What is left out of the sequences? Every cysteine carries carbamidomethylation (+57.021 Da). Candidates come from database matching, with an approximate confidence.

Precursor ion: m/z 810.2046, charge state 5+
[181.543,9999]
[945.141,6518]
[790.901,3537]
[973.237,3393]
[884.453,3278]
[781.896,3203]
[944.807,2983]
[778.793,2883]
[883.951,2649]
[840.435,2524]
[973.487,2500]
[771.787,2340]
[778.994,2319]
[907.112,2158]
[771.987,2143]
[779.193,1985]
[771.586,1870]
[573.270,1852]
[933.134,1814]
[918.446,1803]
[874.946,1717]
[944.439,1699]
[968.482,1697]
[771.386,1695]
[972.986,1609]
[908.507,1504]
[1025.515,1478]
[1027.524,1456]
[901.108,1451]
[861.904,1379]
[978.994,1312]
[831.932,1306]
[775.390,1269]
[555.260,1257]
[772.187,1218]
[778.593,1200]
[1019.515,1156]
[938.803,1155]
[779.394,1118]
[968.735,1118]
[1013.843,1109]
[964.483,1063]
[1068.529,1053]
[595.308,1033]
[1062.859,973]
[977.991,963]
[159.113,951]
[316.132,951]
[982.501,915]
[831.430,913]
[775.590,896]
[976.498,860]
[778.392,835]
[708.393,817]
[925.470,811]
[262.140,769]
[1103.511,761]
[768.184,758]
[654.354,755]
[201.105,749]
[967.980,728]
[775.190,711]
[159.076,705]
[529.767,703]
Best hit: GTPMSVGTLEEIIDDNHAIVSTSVGSEHYVSILSFVDK, 90%
Modifications: none
Theoretical neutral mass: 4045.9830 Da
Explained intensity: 50%
Protein match: 26S proteasome regulatory subunit 4 (PSMC1, P62191)
Protein positions: 104-141
Protein's organism: Homo sapiens
Precursor neutral mass: 4045.987 Da
Labelled peaks: 159.076: b(2), 262.140: y(2), 316.132: int(PMS), 555.260: b(6)-H2O, 573.270: b(6), 595.308: y(5), 654.354: y(11)++, 708.393: y(6), 778.593: y(36)^5, 778.793: y(36)^5 13C, 778.994: y(36)^5 13C2, 779.193: y(36)^5 13C3, 781.896: y(14)-H2O++, 790.901: y(14)++, 831.430: y(15)-H2O++, 831.932: y(15)-H2O++ 13C, 840.435: y(15)++, 874.946: y(16)-H2O++, 883.951: y(16)++, 884.453: y(16)++ 13C, 907.112: y(25)+++, 908.507: y(8), 925.470: y(17)-H2O++, 944.807: y(26)+++, 945.141: y(26)+++ 13C, 977.991: y(18)++, 982.501: y(27)+++, 1025.515: y(28)+++, 1027.524: y(19)++, 1068.529: y(29)+++

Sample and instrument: The sample analysed here came from Homo sapiens. Conditions of this sample: strain: HCT116; material: cells; genotype: RPN11 biotin-TEV tagged knock-in; treatment: in situ SDA UV crosslinking. Protease used: trypsin. The instrument was Orbitrap Eclipse.